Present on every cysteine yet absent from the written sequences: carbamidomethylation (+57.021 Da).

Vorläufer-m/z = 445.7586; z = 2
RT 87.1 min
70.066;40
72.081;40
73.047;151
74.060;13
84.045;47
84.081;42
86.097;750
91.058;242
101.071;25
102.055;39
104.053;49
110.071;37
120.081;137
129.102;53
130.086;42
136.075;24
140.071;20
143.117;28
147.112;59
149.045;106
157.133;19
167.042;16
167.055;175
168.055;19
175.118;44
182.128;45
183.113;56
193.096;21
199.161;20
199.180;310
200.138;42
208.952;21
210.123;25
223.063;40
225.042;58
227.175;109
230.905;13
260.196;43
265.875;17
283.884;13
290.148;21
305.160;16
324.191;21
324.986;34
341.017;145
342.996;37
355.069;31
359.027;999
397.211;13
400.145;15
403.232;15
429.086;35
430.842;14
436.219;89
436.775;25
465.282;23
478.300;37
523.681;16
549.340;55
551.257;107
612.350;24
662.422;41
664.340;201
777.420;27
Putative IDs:
1. LLIDNFR (0.95)
Molecular formula: C41H67N11O11
Monoisotopic mass: 889.5022 Da
Explained intensity: 33%
Backbone bonds with an ion: 4 of 6
Measured neutral mass: 889.503 Da
Stretches of unproven order: D4-F6
Fragment assignments: imm(L/I) at 86.097; imm(F) at 120.081; y1 at 175.118; a2 at 199.180; b2 at 227.175; y2-NH3 at 305.160; y4 at 551.257; y5 at 664.340; y6 at 777.420

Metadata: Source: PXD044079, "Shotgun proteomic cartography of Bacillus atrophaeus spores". The sample analysed here came from Bacillus atrophaeus ATCC 9372. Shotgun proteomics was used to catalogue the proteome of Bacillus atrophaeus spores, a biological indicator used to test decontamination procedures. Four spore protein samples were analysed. Sample conditions: strain: ATCC 9372; material: spores; extract: SDS-PAGE single band, trypsin digest. Proteolysis: trypsin. Mass spectrometer used: Q Exactive HF.